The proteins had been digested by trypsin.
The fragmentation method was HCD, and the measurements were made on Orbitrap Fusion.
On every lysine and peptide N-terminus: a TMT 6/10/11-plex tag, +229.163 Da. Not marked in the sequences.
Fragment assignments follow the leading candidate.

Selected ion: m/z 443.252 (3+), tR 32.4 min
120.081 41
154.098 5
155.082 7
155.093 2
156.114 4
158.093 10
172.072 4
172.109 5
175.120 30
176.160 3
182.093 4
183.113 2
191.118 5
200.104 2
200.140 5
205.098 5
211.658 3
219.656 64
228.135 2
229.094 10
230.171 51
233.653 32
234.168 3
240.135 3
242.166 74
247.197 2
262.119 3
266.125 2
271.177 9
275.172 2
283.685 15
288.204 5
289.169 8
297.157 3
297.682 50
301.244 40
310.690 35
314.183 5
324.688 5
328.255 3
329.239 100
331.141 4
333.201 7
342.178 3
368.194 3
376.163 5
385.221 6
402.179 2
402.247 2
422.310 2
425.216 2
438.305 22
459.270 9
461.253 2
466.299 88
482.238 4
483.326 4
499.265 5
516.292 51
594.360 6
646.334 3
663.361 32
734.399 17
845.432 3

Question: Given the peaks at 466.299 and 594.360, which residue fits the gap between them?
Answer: Between the peaks lies a gap of 128.061, matching glutamine (Q), for which the residue mass is 128.059.

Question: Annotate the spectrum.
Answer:
175.120,y1
288.204,y2
402.247,y3
459.270,y4
516.292,y5
663.361,y6
734.399,y7
329.239,b1
466.299,b2
233.653,b2^2
594.360,b3
297.682,b3^2
333.201,b4^2
158.093,y1-NH3
271.177,y2-NH3
385.221,y3-NH3
499.265,y5-NH3
646.334,y6-NH3
845.432,y8-NH3
289.169,b3-NH3^2
324.688,b4-NH3^2
301.244,a1
438.305,a2
172.072,int GN
172.109,int QA-CO
200.104,int QA
200.140,int NL-CO
205.098,int FG
228.135,int NL
229.094,int GGN
262.119,int FGG
266.125,int HQ
342.178,int GGNL
376.163,int FGGN
120.081,imm F
230.171,intact tag

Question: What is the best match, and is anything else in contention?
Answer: VHQAFGGNLR (99%)

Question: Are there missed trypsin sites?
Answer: None present.

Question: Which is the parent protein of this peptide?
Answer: Long-chain-fatty-acid--CoA ligase (ACSL1, Q9VVT8), residues 427 to 436 (shared; other genes: 2).

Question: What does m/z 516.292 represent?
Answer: The peak at m/z 516.292 is the ion y5, which here means the last 5 residues (GGNLR), charge 1+.

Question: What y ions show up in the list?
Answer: y1, y2, y3, y4, y5, y6 and y7.